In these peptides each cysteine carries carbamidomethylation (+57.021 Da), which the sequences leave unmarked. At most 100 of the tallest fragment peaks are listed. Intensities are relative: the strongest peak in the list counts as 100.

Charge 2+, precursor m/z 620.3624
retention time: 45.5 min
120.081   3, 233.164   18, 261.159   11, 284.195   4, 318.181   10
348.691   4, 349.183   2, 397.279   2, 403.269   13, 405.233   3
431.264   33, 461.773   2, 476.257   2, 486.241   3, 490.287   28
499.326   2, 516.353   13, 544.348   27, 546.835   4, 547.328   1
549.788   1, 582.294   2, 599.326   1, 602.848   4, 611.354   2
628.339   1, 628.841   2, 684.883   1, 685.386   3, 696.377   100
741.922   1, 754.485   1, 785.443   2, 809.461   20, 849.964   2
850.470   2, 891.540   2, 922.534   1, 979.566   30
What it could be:
1. FIGLIPIHSSR (prob. 0.99)
Modified residues: none
Elemental formula: C58H94N16O14
Calculated monoisotopic mass: 1238.7135 Da
Intensity explained: 92%
Backbone bonds with an ion: 7 of 10
Peak identities:
349.183 y3
486.241 y4
599.326 y5
696.377 y6
348.691 y6^2
809.461 y7
405.233 y7^2
461.773 y8^2
979.566 y9
490.287 y9^2
261.159 b2
318.181 b3
431.264 b4
544.348 b5
754.485 b7
891.540 b8
582.294 y5-NH3
233.164 a2
403.269 a4
516.353 a5
611.354 prec-H2O^2
284.195 internal IGL
397.279 internal IGLI
120.081 Imm-F

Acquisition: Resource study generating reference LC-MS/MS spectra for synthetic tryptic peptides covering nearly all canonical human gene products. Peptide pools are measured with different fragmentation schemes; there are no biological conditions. Sample conditions: run type: standard. MS/MS fragmentation: HCD. Source: synthetic peptides.